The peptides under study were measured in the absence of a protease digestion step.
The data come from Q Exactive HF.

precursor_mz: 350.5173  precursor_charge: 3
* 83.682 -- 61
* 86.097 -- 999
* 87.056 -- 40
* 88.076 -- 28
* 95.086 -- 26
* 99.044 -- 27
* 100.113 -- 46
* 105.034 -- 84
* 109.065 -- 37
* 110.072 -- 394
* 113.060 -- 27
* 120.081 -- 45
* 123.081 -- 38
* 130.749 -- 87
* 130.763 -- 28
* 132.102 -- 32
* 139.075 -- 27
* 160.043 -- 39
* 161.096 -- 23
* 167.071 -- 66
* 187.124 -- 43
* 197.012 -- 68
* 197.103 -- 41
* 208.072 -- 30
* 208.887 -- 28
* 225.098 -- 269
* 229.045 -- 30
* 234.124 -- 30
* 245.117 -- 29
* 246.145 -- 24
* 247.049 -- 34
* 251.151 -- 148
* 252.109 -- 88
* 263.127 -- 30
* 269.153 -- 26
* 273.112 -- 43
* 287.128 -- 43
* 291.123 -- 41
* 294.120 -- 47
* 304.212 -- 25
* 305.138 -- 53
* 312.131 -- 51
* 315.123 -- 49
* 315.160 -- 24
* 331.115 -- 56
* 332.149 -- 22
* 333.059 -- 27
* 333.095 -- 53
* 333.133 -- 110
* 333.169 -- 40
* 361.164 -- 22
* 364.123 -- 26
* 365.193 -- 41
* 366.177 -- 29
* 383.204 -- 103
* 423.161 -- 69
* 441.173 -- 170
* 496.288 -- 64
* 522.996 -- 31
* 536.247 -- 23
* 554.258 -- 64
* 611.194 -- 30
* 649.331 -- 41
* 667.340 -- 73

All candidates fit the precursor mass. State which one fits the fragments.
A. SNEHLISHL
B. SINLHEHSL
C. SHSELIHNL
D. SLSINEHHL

The answer is C.

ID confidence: 0.99
Explained peaks:
86.10 L/I immonium
110.07 H immonium
225.10 b2
441.17 b4
251.15 internal IH
383.20 y3
252.11 internal HN
667.34 b6
423.16 b4-H2O
496.29 y4
554.26 b5
312.13 b3
294.12 b3-H2O
197.10 a2
649.33 b6-H2O
365.19 y3-H2O
87.06 N immonium
132.10 y1
366.18 y3-NH3
246.15 y2
536.25 b5-H2O